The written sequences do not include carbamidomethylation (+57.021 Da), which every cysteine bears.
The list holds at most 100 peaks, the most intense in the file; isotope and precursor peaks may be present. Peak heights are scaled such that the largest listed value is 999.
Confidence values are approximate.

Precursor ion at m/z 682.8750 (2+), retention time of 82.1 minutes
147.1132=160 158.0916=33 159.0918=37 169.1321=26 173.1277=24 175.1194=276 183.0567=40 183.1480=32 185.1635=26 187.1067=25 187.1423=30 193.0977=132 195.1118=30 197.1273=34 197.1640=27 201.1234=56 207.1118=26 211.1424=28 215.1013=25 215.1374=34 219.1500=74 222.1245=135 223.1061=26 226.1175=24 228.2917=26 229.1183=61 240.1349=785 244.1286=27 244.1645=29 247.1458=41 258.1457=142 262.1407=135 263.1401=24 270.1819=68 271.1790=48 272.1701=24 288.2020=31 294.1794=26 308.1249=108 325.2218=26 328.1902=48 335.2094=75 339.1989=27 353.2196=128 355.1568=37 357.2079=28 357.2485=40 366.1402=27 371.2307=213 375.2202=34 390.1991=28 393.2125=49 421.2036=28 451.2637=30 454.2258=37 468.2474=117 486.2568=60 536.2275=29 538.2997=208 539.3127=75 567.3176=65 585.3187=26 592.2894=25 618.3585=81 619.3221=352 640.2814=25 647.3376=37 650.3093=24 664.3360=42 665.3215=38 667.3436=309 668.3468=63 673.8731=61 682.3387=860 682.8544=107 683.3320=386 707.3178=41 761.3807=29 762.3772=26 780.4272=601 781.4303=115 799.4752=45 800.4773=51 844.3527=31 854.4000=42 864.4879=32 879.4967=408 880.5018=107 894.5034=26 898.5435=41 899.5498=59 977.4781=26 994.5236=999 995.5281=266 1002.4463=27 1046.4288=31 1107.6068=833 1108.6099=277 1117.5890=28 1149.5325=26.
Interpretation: EKIDVIESYLR (prob. 0.99)
PTMs: none | Calculated mass: 1363.7347 Da | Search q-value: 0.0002 | Precursor neutral mass: 1363.735 Da | Order not fixed by the main ion series: none
Ion assignments: y1 at 175.1194, y2 at 288.2020, y3 at 451.2637, y4 at 538.2997, y5 at 667.3436, y6 at 780.4272, y7 at 879.4967, y8 at 994.5236, y9 at 1107.6068, y10++ at 618.3585, b2 at 258.1457, b3 at 371.2307, b4 at 486.2568, y1-NH3 at 158.0916, y2-NH3 at 271.1790, b2-H2O at 240.1349, b3-H2O at 353.2196, b4-H2O at 468.2474, b5-H2O at 567.3176, p-H2O++ at 673.8731, internal-DV-CO at 187.1067, internal-ID-CO at 201.1234, internal-DV at 215.1013, internal-ID at 229.1183, internal-IDV at 328.1902, y5 isotope at 668.3468, y6 isotope at 781.4303, y7 isotope at 880.5018, y8 isotope at 995.5281, y9 isotope at 1108.6099

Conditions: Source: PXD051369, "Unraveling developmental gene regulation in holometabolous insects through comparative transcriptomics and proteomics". Organism of origin: Bombyx mori. Recorded for this sample: material: whole animal; time: pupa, day 3 post-pupation; stage: pupa. Proteolysis was carried out with trypsin. Instrument used: Orbitrap Exploris 480. Fragmentation used: HCD.